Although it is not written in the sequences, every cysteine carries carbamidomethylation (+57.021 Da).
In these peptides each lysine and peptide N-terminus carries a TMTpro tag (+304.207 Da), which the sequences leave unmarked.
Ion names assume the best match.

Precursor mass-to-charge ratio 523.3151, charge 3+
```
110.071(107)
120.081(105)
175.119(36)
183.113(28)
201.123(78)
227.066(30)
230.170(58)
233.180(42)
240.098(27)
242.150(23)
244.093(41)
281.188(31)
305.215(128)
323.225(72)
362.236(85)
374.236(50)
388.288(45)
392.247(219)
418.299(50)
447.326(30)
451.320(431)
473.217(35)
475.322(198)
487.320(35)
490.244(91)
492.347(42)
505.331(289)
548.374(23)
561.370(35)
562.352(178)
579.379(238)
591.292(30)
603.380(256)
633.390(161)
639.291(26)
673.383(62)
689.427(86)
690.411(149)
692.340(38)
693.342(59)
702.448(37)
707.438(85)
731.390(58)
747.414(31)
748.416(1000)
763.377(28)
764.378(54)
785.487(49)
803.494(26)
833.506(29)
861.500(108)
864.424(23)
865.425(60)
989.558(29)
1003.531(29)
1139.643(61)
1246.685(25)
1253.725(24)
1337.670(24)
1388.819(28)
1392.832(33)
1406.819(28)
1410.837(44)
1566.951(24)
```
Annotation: 451.320 is y1, 579.379 is y2, 707.438 is y3, 392.247 is b1, 505.331 is b2, 633.390 is b3, 748.416 is b4, 861.500 is b5, 989.558 is b6, 561.370 is y2-18, 562.352 is y2-17, 689.427 is y3-18, 690.411 is y3-17, 803.494 is y4-17, 487.320 is b2-18, 731.390 is b4-17, 833.506 is a5, 242.150 is int. LQ, 244.093 is int. QD, 305.215 is whole tag
First choice: SLQDLQQK
Assignment confidence: very strong
Other possibilities: none close
PTMs: only the fixed ones | Molecular formula: C56[13C]14H120N14[15N]4O21 | Theoretical neutral mass: 1566.9227 Da | Intensity explained: 59% | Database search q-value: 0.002 | Observed mass: 1566.923 Da

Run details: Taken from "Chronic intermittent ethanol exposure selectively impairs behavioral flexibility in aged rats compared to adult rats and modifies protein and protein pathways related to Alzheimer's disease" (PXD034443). Sample from Rattus norvegicus. Experimental condition: material: hippocampus; time: aged (70 weeks old at start); tmt mix: ethanol gavage and water gavage rats; fraction: 6. The enzyme used for digestion was trypsin. Run on Q Exactive HF.